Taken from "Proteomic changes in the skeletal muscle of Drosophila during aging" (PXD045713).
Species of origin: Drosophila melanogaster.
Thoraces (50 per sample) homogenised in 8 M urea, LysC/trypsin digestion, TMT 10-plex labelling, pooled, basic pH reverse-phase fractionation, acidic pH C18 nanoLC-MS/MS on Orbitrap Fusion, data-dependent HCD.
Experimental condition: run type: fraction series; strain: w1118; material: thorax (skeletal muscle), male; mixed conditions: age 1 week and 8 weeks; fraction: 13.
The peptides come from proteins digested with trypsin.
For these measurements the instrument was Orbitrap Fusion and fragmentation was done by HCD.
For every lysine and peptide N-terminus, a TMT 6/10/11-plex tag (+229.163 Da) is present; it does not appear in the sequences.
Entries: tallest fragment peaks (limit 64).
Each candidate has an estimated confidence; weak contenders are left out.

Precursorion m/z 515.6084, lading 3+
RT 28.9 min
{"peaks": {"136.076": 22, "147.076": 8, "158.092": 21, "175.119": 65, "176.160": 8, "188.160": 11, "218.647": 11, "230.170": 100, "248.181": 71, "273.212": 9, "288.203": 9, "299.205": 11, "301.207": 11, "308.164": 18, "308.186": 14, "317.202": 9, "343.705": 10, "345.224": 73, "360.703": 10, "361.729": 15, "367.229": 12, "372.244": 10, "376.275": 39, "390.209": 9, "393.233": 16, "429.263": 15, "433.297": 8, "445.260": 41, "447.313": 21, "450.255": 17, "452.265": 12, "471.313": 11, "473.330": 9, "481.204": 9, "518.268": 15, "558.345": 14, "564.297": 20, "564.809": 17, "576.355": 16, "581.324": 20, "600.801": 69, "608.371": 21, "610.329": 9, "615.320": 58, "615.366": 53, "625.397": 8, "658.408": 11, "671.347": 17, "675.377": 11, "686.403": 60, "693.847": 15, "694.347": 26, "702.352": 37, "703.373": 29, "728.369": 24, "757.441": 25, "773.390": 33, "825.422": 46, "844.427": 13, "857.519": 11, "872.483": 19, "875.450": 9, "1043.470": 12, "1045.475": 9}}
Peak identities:
ion	m/z
y1+	175.119
y3+	345.224
y6+	671.347
y7+	728.369
y8+	825.422
b1+	393.233
b2+	450.255
b3+	564.297
b4++	360.703
b9++	600.801
y1-NH3+	158.092
b4-NH3+	703.373
PGPND internal	481.204
Y immonium	136.076
tag ion	230.170
ID: YGNRPGPNDLGR, 99%
Molecular formula: C63[13C]4H106N21[15N]O20 | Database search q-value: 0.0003 | Protein: No-mechanoreceptor potential A long isoform (nompA, Q9BMD5) | Protein positions: 794-805 | Taxon: Drosophila melanogaster | Precursor neutral mass: 1543.803 Da | Residues whose order the peaks leave open: P7-D9, L10-G11